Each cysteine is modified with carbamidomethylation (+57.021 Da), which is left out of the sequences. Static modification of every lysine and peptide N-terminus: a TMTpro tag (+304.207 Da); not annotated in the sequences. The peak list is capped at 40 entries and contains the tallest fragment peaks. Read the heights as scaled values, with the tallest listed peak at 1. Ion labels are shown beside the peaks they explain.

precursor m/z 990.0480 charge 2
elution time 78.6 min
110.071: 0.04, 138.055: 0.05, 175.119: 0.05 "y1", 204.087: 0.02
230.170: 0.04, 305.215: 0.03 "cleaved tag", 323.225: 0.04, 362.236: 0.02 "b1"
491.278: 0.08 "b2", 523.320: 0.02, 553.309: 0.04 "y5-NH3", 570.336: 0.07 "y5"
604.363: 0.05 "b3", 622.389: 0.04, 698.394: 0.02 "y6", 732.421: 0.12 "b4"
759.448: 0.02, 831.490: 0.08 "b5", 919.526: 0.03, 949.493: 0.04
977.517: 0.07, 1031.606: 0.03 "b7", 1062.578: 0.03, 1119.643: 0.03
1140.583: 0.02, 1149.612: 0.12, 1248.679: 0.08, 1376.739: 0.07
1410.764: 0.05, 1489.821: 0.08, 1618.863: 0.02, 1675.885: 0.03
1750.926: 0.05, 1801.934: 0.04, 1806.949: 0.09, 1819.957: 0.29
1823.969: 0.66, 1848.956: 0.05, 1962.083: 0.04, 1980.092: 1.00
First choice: GELQVSLSYQPVAQR
Certainty: 99%
Alternatives: none
Calculated mass: 1978.0808 Da
Matched intensity: 16%
Bond coverage: 9 of 14
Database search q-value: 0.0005
From protein: Synaptotagmin-11 (Syt11, O08835)
Taxon: Rattus norvegicus
Precursor neutral mass: 1978.081 Da
Stretches of unproven order: S6-L7, S8-Y9, P11-Q14

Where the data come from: The sample material stems from Rattus norvegicus. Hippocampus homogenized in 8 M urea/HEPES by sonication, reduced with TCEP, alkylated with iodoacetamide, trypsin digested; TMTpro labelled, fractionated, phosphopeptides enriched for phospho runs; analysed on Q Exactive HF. The sample: material: hippocampus; time: young adult (8 weeks old at start); tmt mix: ethanol gavage and water gavage rats; fraction: 2. Proteins were digested with trypsin. Spectrometer: Q Exactive HF.